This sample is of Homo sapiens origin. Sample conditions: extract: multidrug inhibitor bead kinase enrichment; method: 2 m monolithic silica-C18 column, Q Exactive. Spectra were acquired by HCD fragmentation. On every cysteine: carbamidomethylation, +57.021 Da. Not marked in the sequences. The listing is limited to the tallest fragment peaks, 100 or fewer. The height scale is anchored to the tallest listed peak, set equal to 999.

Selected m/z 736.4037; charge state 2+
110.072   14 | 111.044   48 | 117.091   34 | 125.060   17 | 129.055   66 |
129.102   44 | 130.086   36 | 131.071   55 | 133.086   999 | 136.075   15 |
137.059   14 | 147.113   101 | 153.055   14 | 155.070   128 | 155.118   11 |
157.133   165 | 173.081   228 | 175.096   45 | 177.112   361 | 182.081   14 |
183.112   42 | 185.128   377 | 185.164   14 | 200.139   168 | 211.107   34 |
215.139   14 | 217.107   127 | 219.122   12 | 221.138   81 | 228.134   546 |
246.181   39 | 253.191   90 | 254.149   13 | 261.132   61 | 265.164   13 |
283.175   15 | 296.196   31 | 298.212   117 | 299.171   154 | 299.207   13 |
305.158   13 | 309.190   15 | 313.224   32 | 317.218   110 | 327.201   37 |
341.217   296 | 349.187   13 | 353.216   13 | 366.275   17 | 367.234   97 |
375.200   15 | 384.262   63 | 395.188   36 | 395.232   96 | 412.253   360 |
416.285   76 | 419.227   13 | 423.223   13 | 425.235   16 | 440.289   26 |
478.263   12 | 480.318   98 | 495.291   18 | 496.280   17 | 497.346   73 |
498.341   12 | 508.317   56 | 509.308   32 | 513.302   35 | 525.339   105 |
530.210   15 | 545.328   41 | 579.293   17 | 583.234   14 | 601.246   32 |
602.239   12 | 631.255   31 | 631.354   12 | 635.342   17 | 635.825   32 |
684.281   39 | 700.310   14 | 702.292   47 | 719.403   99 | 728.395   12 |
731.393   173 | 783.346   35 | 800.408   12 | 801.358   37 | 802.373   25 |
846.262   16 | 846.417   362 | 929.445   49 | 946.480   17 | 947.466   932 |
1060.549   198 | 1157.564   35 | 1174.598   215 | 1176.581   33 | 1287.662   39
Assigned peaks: 947.466 (y9) | 228.134 (int IN) | 185.128 (b2) | 846.417 (y8) | 412.253 (b4) | 341.217 (int INI) | 1174.598 (y11) | 1060.549 (y10) | 731.393 (y7) | 200.139 (int IN-CO) | 157.133 (a2) | 299.171 (int AIN) | 298.212 (b3) | 317.218 (y3) | 525.339 (b5) | 147.113 (y1) | 395.232 (b4-NH3) | 416.285 (y4) | 497.346 (a5) | 384.262 (a4) | 508.317 (b5-NH3) | 129.102 (y1-H2O) | 545.328 (y5) | 246.181 (y2) | 130.086 (y1-NH3) | 1157.564 (y11-NH3) | 635.825 (y12-NH3++) | 635.342 (y12-H2O++) | 579.293 (y11-NH3++) | 215.139 (int IT) | 299.207 (y3-H2O)
Top hit: LAINITN[+0.9840]GEEVAVK
Match confidence: confident, 99%
Modified residues: deamidation on N7
Explained intensity: 57%
Cleavages seen: 11 of 13
Protein match: Casein kinase I isoform alpha (CSNK1A1, P48729)
Residues: 33-46
Stretches of unproven order: L1-A2, G8-E9